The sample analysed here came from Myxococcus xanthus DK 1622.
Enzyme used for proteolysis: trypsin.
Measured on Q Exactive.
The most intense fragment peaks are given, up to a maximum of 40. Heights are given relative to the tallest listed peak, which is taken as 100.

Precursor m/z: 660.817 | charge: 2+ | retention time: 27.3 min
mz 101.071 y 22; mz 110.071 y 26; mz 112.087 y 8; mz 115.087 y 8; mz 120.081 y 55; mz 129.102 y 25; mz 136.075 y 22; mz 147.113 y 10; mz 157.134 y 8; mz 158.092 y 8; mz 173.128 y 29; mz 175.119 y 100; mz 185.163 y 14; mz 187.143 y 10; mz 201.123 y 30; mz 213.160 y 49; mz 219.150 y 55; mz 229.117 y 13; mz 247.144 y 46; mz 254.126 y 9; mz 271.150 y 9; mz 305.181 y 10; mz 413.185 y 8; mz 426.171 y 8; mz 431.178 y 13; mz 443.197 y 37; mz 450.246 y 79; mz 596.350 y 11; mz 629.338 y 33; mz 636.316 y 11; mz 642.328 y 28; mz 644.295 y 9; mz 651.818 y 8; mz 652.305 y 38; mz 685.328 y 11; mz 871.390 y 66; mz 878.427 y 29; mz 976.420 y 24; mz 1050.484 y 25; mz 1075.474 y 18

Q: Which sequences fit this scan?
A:
  NRGDIEADFQR - almost certain, 99%

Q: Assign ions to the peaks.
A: 175.119 [y1+], 450.246 [y3+], 871.390 [b8+], 120.081 [immonium F], 652.305 [precursor-NH3++], 443.197 [b4+], 201.123 [int(DI-CO)], 878.427 [y7+], 1050.484 [y9+], 976.420 [y8-NH3+], 101.071 [immonium Q], 229.117 [int(DI)], 636.316 [y5+], 685.328 [b6+], 271.150 [b2+], 254.126 [b2-NH3+], 158.092 [y1-NH3+], 112.087 [immonium R-NH3], 651.818 [precursor-H2O++], 426.171 [b4-NH3+]

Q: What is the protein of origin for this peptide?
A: Polyketide TA biosynthesis protein TaC (taC, Q1D5E5), residues 272 to 282.

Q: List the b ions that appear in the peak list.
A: b2, b4, b6 and b8.

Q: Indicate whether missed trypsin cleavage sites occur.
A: n = 1; after R2.